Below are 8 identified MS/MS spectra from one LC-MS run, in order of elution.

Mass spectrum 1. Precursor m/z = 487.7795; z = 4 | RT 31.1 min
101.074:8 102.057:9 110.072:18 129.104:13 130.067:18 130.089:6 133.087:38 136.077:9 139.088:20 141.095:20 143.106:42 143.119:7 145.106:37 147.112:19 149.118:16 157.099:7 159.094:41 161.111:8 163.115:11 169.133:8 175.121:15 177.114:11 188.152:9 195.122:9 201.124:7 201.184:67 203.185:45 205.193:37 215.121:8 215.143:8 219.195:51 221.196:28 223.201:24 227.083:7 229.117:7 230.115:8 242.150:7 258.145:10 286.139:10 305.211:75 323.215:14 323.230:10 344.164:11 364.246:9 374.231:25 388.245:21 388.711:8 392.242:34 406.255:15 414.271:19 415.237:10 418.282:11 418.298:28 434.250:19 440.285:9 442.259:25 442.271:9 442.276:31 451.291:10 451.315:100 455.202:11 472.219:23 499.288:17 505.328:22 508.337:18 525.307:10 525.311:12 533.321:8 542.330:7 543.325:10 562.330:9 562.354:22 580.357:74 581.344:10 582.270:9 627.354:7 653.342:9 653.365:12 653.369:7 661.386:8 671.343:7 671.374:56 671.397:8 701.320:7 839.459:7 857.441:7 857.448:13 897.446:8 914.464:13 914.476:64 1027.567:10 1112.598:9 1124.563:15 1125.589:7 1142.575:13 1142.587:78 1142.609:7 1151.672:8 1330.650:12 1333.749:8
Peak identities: 451.315: y1 | 580.357: y2 | 442.271: b1 | 543.325: b2 | 671.374: b3 | 857.448: b4 | 914.476: b5 | 1027.567: b6 | 1142.587: b7 | 562.354: y2-H2O | 525.307: b2-H2O | 653.369: b3-H2O | 839.459: b4-H2O | 897.446: b5-NH3 | 1124.563: b7-H2O | 414.271: a1 | 286.139: GID internal | 472.219: WGID internal | 110.072: H immonium | 159.094: W immonium | 305.211: tag ion
Putative IDs:
1. (+304.21)-HTQWGIDILEK(+304.21) (confidence 0.99)
Modifications: an iTRAQ 8-plex tag on the N-terminus and an iTRAQ 8-plex tag on K11; Chemical formula: C75[13C]14H142N22[15N]2O24

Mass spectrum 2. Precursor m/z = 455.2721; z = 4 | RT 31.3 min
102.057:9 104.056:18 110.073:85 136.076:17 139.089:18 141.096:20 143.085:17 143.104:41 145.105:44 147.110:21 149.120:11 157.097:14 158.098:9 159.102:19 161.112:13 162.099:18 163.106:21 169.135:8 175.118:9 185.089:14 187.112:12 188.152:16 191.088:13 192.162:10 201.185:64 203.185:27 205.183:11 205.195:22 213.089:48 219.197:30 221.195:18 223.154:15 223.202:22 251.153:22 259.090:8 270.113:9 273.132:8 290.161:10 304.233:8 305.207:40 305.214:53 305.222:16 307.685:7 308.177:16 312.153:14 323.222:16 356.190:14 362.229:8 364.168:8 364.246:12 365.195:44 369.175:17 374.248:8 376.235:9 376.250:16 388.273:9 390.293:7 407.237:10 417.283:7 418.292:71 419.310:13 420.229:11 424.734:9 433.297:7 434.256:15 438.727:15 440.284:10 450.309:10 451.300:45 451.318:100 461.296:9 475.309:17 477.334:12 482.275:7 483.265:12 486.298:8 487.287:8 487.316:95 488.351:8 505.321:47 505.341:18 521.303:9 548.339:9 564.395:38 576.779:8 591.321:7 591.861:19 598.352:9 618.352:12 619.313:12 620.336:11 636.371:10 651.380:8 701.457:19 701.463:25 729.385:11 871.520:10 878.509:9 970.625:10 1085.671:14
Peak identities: 451.318: y1 | 564.395: y2 | 701.463: y3 | 970.625: y6 | 1085.671: y7 | 591.861: y8(2+) | 418.292: b1 | 505.321: b2 | 636.371: b3 | 487.316: b2-H2O | 618.352: b3-H2O | 477.334: a2 | 312.153: PDV internal | 369.175: PDVG internal | 407.237: VGLH internal | 110.073: H immonium | 305.214: tag ion
Putative IDs:
1. (+304.21)-ISMPDVGLHLK(+304.21) (confidence 0.99)
Modifications: an iTRAQ 8-plex tag on the N-terminus and an iTRAQ 8-plex tag on K11; Chemical formula: C68[13C]14H140N20[15N]2O21S

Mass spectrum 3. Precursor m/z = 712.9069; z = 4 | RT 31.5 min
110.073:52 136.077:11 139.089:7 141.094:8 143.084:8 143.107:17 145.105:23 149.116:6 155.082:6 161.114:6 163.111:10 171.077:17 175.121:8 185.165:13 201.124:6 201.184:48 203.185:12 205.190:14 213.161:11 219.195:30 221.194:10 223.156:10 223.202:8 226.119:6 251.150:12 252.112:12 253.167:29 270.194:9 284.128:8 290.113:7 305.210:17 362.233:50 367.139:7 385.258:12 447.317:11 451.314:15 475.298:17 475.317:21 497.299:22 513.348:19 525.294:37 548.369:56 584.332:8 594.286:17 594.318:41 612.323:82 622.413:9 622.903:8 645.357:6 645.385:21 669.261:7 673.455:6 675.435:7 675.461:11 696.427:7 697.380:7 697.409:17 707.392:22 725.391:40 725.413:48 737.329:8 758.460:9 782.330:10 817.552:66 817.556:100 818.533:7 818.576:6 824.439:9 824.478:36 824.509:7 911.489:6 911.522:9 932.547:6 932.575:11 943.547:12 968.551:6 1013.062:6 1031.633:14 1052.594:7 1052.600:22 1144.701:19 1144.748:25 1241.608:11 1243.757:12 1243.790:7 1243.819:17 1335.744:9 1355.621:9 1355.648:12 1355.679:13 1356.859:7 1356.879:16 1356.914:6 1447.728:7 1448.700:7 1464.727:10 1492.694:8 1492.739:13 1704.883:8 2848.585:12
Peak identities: 451.314: y1 | 548.369: y2 | 817.556: y4 | 932.575: y5 | 1031.633: y6 | 1144.748: y7 | 1243.790: y8 | 622.413: y8(2+) | 1356.879: y9 | 1013.062: y16(2+) | 362.233: b1 | 525.294: b2 | 612.323: b3 | 725.413: b4 | 824.478: b5 | 911.522: b6 | 968.551: b7 | 1241.608: b10 | 1355.679: b11 | 1492.739: b12 | 1704.883: b14 | 932.547: y14-NH3(2+) | 594.318: b3-H2O | 707.392: b4-H2O | 497.299: a2 | 584.332: a3 | 1464.727: a12 | 201.124: SL internal | 223.156: HL-CO internal | 251.150: HL internal | 270.194: LR internal | 110.073: H immonium | 136.077: Y immonium | 305.210: tag ion
Putative IDs:
1. (+304.21)-GYSLVSGGTDNHLVLVDLRPK(+304.21) (confidence 0.99)
Modifications: an iTRAQ 8-plex tag on the N-terminus and an iTRAQ 8-plex tag on K21; Chemical formula: C113[13C]14H210N34[15N]2O37

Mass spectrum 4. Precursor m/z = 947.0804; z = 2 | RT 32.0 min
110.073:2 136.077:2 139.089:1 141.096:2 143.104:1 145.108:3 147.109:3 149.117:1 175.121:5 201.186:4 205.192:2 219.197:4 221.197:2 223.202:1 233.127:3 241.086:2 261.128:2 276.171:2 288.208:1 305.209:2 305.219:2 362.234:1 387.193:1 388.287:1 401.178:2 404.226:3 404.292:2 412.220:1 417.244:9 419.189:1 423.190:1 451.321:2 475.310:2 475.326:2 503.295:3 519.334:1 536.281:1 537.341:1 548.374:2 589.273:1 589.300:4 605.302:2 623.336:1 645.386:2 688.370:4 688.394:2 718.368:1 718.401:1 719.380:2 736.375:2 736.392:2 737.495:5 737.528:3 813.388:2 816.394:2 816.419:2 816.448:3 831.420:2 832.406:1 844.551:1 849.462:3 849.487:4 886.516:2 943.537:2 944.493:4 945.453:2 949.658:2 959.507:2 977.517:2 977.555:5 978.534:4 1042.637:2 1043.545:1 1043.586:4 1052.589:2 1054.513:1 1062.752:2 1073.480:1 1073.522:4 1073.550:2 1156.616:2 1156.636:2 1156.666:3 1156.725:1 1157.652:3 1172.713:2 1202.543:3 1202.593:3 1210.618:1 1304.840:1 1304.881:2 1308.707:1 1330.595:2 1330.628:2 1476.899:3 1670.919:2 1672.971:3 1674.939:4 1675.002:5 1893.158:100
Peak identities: 175.121: y1 | 417.244: y3 | 589.300: y5 | 831.420: y7 | 944.493: y8 | 1043.586: y9 | 1156.666: y10 | 949.658: b3 | 1062.752: b4 | 1304.881: b6 | 1476.899: b8 | 1893.158: precursor
Putative IDs:
1. (+304.21)-K(+304.21)LVIIEGDLER (confidence 0.90)
Modifications: an iTRAQ 8-plex tag on the N-terminus and an iTRAQ 8-plex tag on K1; Chemical formula: C71[13C]14H149N21[15N]2O24

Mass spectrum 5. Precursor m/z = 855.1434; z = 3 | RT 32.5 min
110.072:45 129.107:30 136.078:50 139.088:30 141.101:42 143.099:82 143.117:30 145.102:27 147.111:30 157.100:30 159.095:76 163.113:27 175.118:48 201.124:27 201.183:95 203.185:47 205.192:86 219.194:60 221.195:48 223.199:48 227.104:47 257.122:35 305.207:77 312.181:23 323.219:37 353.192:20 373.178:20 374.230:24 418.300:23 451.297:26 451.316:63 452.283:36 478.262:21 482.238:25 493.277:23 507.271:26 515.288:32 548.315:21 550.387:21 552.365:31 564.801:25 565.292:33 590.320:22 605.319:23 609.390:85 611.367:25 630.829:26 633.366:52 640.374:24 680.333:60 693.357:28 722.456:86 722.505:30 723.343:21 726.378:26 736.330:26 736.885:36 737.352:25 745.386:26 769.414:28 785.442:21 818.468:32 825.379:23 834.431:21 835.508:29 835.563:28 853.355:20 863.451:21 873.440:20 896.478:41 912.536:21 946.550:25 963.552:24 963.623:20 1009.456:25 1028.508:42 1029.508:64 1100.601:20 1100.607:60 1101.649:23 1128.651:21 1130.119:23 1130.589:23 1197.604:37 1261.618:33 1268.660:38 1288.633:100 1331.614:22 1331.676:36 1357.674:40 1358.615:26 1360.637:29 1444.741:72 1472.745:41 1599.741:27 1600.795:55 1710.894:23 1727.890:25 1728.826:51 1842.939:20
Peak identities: 451.316: y1 | 552.365: y2 | 609.390: y3 | 835.563: y5 | 963.623: y6 | 633.366: b3 | 564.801: b8(2+) | 1288.633: b9 | 680.333: b10(2+) | 1472.745: b11 | 736.885: b11(2+) | 1600.795: b12 | 1710.894: b13-H2O
Putative IDs:
1. (+304.21)-GRDQGPNVC(+57.02)ALQQILGTK(+304.21) (confidence 0.99)
Modifications: an iTRAQ 8-plex tag on the N-terminus, carbamidomethylation on C9 and an iTRAQ 8-plex tag on K18; Chemical formula: C95[13C]14H187N33[15N]2O33S

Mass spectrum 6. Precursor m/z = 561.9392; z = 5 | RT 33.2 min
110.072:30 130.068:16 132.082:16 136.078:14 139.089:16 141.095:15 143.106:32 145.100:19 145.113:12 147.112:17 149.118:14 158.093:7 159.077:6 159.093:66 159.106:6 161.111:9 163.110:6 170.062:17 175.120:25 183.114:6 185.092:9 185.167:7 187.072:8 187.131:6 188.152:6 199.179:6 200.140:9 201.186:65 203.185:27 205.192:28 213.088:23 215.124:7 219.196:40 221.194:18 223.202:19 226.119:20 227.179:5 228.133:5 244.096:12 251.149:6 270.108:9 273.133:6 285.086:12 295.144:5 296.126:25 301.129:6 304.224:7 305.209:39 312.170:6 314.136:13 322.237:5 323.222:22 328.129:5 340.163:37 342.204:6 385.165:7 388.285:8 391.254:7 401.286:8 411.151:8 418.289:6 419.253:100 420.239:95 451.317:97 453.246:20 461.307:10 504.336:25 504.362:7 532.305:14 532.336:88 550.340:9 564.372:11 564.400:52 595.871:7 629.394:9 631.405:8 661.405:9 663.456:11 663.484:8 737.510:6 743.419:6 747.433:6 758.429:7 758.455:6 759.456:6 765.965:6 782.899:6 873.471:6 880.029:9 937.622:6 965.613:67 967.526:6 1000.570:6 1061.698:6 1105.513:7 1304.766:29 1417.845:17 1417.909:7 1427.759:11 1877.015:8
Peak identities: 451.317: y1 | 564.400: y2 | 663.484: y3 | 418.289: y5(2+) | 758.455: y15(3+) | 420.239: b1 | 965.613: b3 | 595.871: b5(2+) | 1304.766: b6 | 1417.845: b7 | 765.965: b8(2+) | 880.029: b10(2+) | 937.622: a3 | 314.136: PDT internal | 340.163: PQN internal | 342.204: LLD internal | 453.246: PQNL internal | 305.209: tag ion
Putative IDs:
1. (+304.21)-DIK(+304.21)PQNLLLDPDTAVLK(+304.21) (confidence 0.99)
Modifications: an iTRAQ 8-plex tag on the N-terminus, an iTRAQ 8-plex tag on K3 and an iTRAQ 8-plex tag on K17; Chemical formula: C106[13C]21H217N30[15N]3O36

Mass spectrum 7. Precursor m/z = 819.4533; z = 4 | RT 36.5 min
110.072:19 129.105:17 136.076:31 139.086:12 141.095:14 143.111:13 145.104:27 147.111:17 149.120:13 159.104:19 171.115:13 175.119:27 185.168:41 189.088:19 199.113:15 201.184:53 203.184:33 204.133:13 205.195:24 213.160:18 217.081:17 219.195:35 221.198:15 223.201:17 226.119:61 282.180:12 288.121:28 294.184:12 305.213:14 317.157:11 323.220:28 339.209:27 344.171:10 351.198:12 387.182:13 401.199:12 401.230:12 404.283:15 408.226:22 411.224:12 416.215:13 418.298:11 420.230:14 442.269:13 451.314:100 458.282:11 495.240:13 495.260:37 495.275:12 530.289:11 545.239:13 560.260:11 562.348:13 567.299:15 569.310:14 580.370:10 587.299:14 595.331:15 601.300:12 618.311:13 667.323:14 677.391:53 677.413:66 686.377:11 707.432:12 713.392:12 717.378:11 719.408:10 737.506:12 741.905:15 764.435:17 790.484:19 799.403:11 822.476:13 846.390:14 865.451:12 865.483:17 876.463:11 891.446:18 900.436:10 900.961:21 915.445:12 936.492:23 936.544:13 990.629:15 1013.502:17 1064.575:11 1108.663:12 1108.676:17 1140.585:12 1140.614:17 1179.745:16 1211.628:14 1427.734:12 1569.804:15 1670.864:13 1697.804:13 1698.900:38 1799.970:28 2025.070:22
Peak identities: 451.314: y1 | 580.370: y2 | 677.413: y3 | 339.209: y3(2+) | 790.484: y4 | 990.629: y6 | 737.506: b1 | 1108.676: b4 | 713.392: b7(2+) | 741.905: b8(2+) | 1698.900: b10 | 2025.070: b13 | 562.348: y2-H2O | 891.446: b11-H2O(2+) | 305.213: tag ion
Putative IDs:
1. (+304.21)-K(+304.21)IEEAMDGSETPQLFTVLPEK(+304.21) (confidence 0.99)
Modifications: an iTRAQ 8-plex tag on the N-terminus, an iTRAQ 8-plex tag on K1 and an iTRAQ 8-plex tag on K21; Chemical formula: C125[13C]21H240N33[15N]3O45S

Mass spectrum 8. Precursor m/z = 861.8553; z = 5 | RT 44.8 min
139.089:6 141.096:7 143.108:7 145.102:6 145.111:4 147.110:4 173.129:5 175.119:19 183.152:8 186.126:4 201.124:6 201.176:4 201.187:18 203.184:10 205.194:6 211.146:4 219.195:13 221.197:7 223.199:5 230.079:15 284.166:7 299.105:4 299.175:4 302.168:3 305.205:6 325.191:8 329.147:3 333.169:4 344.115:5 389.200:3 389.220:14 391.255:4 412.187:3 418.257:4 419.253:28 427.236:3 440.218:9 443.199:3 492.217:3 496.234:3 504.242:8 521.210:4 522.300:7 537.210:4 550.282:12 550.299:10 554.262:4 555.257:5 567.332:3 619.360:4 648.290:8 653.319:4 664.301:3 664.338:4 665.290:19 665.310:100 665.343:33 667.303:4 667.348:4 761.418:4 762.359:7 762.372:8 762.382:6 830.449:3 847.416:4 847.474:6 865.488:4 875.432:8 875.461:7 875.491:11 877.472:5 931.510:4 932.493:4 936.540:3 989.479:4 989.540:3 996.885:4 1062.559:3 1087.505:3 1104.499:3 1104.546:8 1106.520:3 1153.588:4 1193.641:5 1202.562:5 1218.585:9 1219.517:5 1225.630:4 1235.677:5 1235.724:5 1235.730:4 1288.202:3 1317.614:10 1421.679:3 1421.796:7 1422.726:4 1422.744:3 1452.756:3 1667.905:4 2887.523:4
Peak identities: 175.119: y1 | 389.220: y3 | 504.242: y4 | 936.540: y5 | 1235.724: y7 | 1421.796: y9 | 1667.905: y11 | 2887.523: y20 | 996.885: y21(3+) | 419.253: b1 | 550.299: b2 | 762.372: b4 | 875.461: b5 | 1104.546: b7 | 1218.585: b8 | 667.348: y8-NH3(2+) | 648.290: b3-NH3 | 1087.505: b7-NH3 | 391.255: a1 | 522.300: a2 | 299.175: LNA internal | 329.147: DNV internal | 440.218: DPLN internal | 554.262: PLNDN internal
Putative IDs:
1. (+304.21)-NMDPLNDNVTSLLNASSDK(+304.21)FVADLWK(+304.21)DVDR (confidence 0.99)
Modifications: an iTRAQ 8-plex tag on the N-terminus, an iTRAQ 8-plex tag on K19 and an iTRAQ 8-plex tag on K26; Chemical formula: C167[13C]21H302N49[15N]3O60S

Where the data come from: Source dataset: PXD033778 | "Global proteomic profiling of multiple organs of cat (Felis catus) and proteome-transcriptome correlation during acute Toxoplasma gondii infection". The sample analysed here came from Felis catus. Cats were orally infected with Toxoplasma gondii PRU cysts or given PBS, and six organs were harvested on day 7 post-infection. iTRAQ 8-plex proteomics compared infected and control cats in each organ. Experimental condition: time: 7 days post-infection. The proteins had been digested by trypsin. Acquired on TripleTOF 5600.